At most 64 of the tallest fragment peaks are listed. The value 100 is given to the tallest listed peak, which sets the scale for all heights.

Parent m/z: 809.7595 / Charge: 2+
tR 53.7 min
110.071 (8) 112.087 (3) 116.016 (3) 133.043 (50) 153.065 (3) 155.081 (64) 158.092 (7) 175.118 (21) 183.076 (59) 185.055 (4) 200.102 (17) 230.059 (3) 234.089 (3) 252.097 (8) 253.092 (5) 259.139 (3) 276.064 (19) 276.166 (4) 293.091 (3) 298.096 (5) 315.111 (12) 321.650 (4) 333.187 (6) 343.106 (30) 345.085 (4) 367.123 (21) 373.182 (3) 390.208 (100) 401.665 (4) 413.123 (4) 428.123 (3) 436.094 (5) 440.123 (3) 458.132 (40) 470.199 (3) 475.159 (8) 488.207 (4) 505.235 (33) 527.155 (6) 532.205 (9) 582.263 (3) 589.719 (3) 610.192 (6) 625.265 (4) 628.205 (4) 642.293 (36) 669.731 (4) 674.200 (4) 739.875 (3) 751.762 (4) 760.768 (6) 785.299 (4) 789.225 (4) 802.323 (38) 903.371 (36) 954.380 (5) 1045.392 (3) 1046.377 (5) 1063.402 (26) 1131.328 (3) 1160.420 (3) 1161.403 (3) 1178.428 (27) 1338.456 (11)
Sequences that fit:
- (ac)-S(ph)AC(cam)DC(cam)TC(cam)HDGGTR, 99%
Modified residues: acetylation on the N-terminus, phosphorylation on S1, carbamidomethylation on C3, carbamidomethylation on C5 and carbamidomethylation on C7 | Chemical formula: C55H88N21O28PS3 | Precursor error: +2.3 ppm | Share of listed intensity explained: 76% | Cleavages seen: 11 of 12 | Protein: Meiosis-specific nuclear structural protein 1 (CHLRE_17g737100v5, A0A2K3CRG7) | Species: Chlamydomonas reinhardtii | Precursor neutral mass: 1617.504 Da
Peak labels:
110.071 (8) [imm(H)] 112.087 (3) [imm(R-NH3)] 116.016 (3) [unassigned] 133.043 (50) [imm(C(cam))] 153.065 (3) [unassigned] 155.081 (64) [unassigned] 158.092 (7) [y1-NH3] 175.118 (21) [y1] 183.076 (59) [b2-H3PO4] 185.055 (4) [unassigned] 200.102 (17) [unassigned] 230.059 (3) [unassigned] 234.089 (3) [unassigned] 252.097 (8) [unassigned] 253.092 (5) [internal HD] 259.139 (3) [y2-NH3] 276.064 (19) [internal C(cam)D] 276.166 (4) [y2] 293.091 (3) [unassigned] 298.096 (5) [internal C(cam)H] 315.111 (12) [unassigned] 321.650 (4) [y6++] 333.187 (6) [y3] 343.106 (30) [b3-H3PO4] 345.085 (4) [unassigned] 367.123 (21) [unassigned] 373.182 (3) [y4-NH3] 390.208 (100) [y4] 401.665 (4) [y7++] 413.123 (4) [internal C(cam)HD] 428.123 (3) [unassigned] 436.094 (5) [internal C(cam)DC(cam)] 440.123 (3) [unassigned] 458.132 (40) [b4-H3PO4] 470.199 (3) [unassigned] 475.159 (8) [unassigned] 488.207 (4) [y5-NH3] 505.235 (33) [y5] 527.155 (6) [unassigned] 532.205 (9) [y9++] 582.263 (3) [unassigned] 589.719 (3) [y10++] 610.192 (6) [unassigned] 625.265 (4) [y6-NH3] 628.205 (4) [unassigned] 642.293 (36) [y6] 669.731 (4) [y11++] 674.200 (4) [unassigned] 739.875 (3) [unassigned] 751.762 (4) [unassigned] 760.768 (6) [p-H3PO4++] 785.299 (4) [y7-NH3] 789.225 (4) [unassigned] 802.323 (38) [y7] 903.371 (36) [y8] 954.380 (5) [unassigned] 1045.392 (3) [y9-H2O] 1046.377 (5) [y9-NH3] 1063.402 (26) [y9] 1131.328 (3) [b9-H3PO4] 1160.420 (3) [y10-H2O] 1161.403 (3) [y10-NH3] 1178.428 (27) [y10] 1338.456 (11) [y11]

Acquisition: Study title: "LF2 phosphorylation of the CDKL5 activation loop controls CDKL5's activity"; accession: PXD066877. Sample source (organism): Chlamydomonas reinhardtii. Conditions of this sample: method: TMT 6-plex, Q Exactive Plus. Proteins were proteolysed with trypsin. These are HCD spectra.